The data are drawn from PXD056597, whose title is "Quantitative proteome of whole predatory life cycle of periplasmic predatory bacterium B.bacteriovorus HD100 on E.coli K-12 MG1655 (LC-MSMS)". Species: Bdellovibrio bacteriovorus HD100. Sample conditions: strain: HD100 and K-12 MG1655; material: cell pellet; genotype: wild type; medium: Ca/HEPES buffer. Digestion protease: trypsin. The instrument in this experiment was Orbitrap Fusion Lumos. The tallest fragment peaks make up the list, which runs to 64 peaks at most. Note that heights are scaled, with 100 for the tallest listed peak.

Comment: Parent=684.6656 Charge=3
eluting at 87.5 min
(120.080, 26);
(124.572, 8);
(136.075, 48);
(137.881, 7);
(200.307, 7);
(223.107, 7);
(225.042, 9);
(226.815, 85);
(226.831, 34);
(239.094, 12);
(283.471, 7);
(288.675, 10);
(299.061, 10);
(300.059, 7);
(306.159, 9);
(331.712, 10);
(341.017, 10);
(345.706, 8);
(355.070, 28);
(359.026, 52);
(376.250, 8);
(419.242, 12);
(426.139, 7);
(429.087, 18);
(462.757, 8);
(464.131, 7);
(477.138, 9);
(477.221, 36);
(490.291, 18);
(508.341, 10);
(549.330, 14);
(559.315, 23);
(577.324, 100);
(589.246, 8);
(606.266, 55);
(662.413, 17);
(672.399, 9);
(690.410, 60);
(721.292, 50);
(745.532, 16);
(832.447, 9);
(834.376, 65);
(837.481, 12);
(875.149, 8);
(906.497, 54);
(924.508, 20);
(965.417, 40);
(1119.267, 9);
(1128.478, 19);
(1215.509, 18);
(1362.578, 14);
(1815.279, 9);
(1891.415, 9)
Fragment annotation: 306.159 y2+, 477.221 y4+, 606.266 y5+, 721.292 y6+, 834.376 y7+, 965.417 y8+, 1128.478 y9+, 1215.509 y10+, 1362.578 y11+, 376.250 b1+, 490.291 b2+, 577.324 b3+, 690.410 b4+, 837.481 b5+, 924.508 b6+, 559.315 b3-H2O+, 672.399 b4-H2O+, 906.497 b6-H2O+, 549.330 a3+, 662.413 a4+, 120.080 Imm-F, 136.075 Imm-Y
Proposed peptide: [+304.2071]-ANSIFSYMLDEGNMR (0.99)
Mass error: -1.3 ppm
Matched intensity: 61%
Protein: Microtubule binding protein (Bd1167, Q6MNS1)
Protein positions: 451-465
Protein's organism: Bdellovibrio bacteriovorus
Observed mass: 2050.975 Da